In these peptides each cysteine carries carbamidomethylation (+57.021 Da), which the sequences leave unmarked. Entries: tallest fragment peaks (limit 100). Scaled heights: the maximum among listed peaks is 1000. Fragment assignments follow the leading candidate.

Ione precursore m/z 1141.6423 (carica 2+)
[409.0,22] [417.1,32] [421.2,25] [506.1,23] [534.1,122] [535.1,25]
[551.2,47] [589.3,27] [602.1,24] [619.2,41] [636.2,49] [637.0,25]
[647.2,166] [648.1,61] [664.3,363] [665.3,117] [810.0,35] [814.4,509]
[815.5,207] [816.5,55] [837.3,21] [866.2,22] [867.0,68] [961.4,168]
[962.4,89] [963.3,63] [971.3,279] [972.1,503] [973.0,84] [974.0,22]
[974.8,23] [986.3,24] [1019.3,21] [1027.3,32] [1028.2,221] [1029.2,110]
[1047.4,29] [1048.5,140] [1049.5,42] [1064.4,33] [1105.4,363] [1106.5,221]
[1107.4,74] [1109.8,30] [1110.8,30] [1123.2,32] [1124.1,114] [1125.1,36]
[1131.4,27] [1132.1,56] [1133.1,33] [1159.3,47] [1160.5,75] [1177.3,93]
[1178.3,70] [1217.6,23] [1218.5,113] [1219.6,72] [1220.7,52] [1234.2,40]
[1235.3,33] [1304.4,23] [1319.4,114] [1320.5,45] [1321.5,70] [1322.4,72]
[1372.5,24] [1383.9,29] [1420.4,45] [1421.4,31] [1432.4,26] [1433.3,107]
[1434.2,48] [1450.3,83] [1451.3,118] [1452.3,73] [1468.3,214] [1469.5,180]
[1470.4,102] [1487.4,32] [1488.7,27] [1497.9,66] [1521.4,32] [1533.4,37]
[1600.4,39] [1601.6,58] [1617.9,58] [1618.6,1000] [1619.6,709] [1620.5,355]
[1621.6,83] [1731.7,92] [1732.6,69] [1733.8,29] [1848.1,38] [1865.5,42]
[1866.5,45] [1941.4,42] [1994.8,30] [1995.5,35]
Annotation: 417.1 -> y3, 589.3 -> y5, 814.4 -> y7, 961.4 -> y8, 1048.5 -> y9, 1105.4 -> y10, 1218.5 -> y11, 1319.4 -> y12, 1618.6 -> y15, 1731.7 -> y16, 971.3 -> y18++, 1028.2 -> y19++, 551.2 -> b5, 664.3 -> b6, 1064.4 -> b10, 1321.5 -> b13, 1994.8 -> b19, 1601.6 -> y15-NH3, 421.2 -> b4-NH3, 534.1 -> b5-NH3, 647.2 -> b6-NH3, 1047.4 -> b10-NH3, 1160.5 -> b11-NH3, 1217.6 -> b12-NH3, 535.1 -> b5-NH3 13C, 648.1 -> b6-NH3 13C, 665.3 -> b6 13C, 815.5 -> y7 13C, 962.4 -> y8 13C, 1049.5 -> y9 13C, 1106.5 -> y10 13C, 1219.6 -> y11 13C, 1320.5 -> y12 13C, 1322.4 -> b13 13C, 1619.6 -> y15 13C, 1732.6 -> y16 13C
Peptide: LNLPLLPTTTIGSFPQTAEIR
Estimated probability: 99%
Other possibilities: none in contention
Mods: none | Formula: C104H172N26O31 | Precursor error: +0.8 ppm | Intensity explained: 59% | From protein: 5-methyltetrahydropteroyltriglutamate--homocysteine methyltransferase (metE, A0A9Q2C1X9) | Position in protein: 425-445 | Measured neutral mass: 2281.270 Da

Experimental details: Enzyme: trypsin. Acquisition was done on LTQ Orbitrap. MS2 resolution: low (0.5 m/z tolerance).